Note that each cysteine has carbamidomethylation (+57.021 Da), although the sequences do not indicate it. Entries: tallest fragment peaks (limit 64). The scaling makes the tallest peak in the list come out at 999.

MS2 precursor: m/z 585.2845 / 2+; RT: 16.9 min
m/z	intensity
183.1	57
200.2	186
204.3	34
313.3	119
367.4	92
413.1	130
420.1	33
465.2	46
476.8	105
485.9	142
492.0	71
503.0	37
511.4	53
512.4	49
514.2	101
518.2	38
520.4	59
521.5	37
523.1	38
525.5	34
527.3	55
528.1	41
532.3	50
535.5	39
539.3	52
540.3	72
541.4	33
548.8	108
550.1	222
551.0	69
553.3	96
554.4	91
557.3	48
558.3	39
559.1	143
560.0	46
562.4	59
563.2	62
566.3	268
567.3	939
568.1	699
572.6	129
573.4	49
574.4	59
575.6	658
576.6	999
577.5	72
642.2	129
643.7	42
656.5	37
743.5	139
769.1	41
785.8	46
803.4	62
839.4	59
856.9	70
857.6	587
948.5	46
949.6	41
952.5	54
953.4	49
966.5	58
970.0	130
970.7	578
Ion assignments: b2-NH3 183.1, b2 200.2, y2 204.3, b3 313.3, y3 367.4, y8-H2O(2+) 476.8, y8(2+) 485.9, b5-NH3 511.4, y4 514.2, y9(2+) 550.1, prec-H2O(2+) 576.6, y5 642.2, b6 656.5, y6 743.5, b7 803.4, y7 857.6, b8-H2O 948.5, y8-H2O 952.5, b8 966.5, y8 970.7
Best candidate: AQINTQM[+15.9949]YGK, probability 99%
Mods: oxidation on M7 | Theoretical neutral mass: 1168.5547 Da | Precursor mass error: -0.2 ppm | Cleavages seen: 8 of 9 | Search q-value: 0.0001 | Measured neutral mass: 1168.554 Da | Order not shown by the fragments: G9-K10

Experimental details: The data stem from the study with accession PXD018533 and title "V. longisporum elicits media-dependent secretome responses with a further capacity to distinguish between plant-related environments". Source organism: Verticillium longisporum. Conditions of this sample: strain: Vl43; material: culture supernatant (exoproteome); medium: simulated xylem medium; time: 4 days in test medium after 4 days pre-culture. The proteins underwent trypsin digestion. Fragment spectra were generated by CID and measured on LTQ Orbitrap Velos. Low-resolution MS/MS; allow 0.5 m/z on fragment masses.